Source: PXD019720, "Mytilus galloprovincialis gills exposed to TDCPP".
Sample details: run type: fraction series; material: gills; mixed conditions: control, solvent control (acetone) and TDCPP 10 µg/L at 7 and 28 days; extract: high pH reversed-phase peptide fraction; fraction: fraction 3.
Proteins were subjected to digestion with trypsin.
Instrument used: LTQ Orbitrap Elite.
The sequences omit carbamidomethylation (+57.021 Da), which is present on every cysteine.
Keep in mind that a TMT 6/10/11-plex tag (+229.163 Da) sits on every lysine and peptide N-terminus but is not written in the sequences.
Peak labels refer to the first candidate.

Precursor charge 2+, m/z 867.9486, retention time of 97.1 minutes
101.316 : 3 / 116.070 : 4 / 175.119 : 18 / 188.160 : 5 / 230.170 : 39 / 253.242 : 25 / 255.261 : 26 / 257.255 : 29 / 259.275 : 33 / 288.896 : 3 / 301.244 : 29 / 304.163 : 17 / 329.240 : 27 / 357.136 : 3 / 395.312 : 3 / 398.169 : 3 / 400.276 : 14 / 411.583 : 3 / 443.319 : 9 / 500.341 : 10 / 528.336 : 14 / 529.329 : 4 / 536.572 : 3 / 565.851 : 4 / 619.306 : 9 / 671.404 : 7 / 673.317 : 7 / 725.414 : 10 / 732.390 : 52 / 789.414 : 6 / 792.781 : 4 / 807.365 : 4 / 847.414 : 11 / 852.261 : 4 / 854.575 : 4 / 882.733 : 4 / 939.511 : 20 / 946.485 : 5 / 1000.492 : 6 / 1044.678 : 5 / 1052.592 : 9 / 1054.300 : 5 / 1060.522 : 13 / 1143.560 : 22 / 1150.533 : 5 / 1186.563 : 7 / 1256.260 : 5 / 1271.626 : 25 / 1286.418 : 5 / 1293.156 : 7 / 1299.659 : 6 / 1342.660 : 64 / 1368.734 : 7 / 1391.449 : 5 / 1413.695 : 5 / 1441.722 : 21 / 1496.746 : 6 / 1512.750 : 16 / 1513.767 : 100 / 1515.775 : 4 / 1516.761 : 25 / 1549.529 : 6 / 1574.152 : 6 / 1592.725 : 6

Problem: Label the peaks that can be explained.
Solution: y1 +R (175.119) | y2 +E (304.163) | y5 +SVE (619.306) | y6 +L (732.390) | y7 +D (847.414) | y8 +V (946.485) | y9 +N (1060.522) | b1 +V (329.240) | b2 +A (400.276) | b3 +Q (528.336) | b5 +M[Oxidation]N (789.414) | y10-CH4SO (1143.560) | y11-CH4SO (1271.626) | y12-CH4SO (1342.660) | b5-CH4SO (725.414) | b7-CH4SO (939.511) | b8-CH4SO (1052.592) | a1 (301.244) | a3 (500.341) | whole tag (230.170)

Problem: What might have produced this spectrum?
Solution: VAQM[Oxidation]NVDLSVEER
Match probability: 99%
Also possible: n/a

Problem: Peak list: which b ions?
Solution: b1, b2, b3 and b5.

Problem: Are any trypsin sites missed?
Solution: None present.

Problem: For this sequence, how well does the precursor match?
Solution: Theoretical m/z = 867.9483, thus error = +0.3 ppm.

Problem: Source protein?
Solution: 14-3-3 protein epsilon (MGAL_10B038779, A0A8B6GKK5), residues 184 to 196.